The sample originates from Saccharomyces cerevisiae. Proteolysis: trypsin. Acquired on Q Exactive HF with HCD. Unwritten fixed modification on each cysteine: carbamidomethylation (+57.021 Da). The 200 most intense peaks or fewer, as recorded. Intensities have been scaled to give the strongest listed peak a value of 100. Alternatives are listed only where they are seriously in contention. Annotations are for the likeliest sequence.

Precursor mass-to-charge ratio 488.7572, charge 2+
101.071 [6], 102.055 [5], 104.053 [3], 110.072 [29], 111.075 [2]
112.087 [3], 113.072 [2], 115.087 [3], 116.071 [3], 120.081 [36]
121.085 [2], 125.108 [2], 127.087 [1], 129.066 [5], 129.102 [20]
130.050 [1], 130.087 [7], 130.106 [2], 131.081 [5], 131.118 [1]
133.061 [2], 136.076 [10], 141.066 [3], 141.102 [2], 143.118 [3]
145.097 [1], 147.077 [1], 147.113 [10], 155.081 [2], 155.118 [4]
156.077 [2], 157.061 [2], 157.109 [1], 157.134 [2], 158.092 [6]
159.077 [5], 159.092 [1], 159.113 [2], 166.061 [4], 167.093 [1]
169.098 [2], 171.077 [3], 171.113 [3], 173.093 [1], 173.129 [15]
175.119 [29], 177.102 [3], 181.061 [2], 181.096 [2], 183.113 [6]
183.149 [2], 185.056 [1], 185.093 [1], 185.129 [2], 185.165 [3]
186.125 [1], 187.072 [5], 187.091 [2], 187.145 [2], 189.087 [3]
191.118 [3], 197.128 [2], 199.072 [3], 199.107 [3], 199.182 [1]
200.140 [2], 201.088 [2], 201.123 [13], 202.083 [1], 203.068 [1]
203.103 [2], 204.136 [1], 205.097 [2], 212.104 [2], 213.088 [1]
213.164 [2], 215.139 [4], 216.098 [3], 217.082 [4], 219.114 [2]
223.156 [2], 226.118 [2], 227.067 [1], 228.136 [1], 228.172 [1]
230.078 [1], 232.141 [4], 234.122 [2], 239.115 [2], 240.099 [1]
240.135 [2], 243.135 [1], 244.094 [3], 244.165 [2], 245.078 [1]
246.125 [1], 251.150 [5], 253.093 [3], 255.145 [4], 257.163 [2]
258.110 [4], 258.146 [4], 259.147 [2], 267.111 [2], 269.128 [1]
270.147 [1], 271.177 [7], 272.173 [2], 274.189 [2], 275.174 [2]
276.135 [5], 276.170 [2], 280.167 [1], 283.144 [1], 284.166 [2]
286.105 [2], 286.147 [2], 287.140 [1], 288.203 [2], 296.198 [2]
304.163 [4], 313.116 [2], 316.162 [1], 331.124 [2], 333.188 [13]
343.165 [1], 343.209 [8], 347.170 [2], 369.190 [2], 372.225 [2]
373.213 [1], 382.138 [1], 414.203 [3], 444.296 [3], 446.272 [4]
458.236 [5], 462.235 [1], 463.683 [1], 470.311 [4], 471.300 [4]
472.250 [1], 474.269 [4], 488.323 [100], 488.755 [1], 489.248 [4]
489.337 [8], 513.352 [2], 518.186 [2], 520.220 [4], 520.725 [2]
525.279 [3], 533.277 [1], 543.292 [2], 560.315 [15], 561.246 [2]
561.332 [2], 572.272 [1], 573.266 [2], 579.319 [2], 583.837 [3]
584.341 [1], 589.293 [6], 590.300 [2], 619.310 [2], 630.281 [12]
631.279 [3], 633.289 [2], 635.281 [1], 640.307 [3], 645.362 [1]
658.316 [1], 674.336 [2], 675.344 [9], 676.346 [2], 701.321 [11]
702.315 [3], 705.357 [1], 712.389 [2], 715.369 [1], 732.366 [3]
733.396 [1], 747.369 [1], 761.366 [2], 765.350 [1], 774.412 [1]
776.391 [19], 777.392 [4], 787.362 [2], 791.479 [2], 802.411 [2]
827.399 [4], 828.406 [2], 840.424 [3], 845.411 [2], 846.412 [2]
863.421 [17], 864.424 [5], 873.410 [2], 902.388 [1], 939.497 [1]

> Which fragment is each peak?
175.119  y1 +R
276.170  y2 +T
333.188  y3 +G
446.272  y4 +I
560.315  y5 +N
675.344  y6 +D
776.391  y7 +T
863.421  y8 +S
201.123  b2 +LS
157.109  y1-18
158.092  y1-17
316.162  y3-17
543.292  y5-17
658.316  y6-17
845.411  y8-18
183.113  b2-18
173.129  a2
488.755  precursor(2+)
313.116  internal TDN-18
331.124  internal TDN
112.087  immonium R-17
676.346  y6 13C
777.392  y7 13C
846.412  y8-18 13C
864.424  y8 13C

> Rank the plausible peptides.
- LSTDNIGTR, very high

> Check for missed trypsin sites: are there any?
Missed sites: 0.